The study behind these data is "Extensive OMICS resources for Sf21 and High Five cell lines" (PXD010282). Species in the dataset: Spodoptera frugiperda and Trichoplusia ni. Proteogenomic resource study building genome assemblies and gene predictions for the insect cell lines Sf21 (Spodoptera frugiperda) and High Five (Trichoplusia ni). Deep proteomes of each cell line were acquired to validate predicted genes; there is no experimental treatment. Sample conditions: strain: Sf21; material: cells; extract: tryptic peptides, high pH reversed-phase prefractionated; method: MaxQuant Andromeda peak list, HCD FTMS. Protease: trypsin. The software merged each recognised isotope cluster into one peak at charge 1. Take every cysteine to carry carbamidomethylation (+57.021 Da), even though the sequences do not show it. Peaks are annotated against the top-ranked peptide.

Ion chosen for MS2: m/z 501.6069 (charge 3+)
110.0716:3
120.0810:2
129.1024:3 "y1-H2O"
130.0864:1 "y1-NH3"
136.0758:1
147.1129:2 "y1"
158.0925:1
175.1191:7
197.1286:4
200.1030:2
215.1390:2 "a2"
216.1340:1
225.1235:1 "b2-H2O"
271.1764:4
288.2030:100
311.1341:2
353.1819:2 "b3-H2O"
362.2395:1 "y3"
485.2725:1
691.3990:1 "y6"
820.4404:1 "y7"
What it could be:
1. ELQAQIESEISKK - strong
Modifications: none
Calculated monoisotopic mass: 1501.7988 Da
Intensity explained: 10%
Bond coverage: 4 of 12
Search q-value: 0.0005
Order not shown by the fragments: E1-I6, S8-I10, S11-K12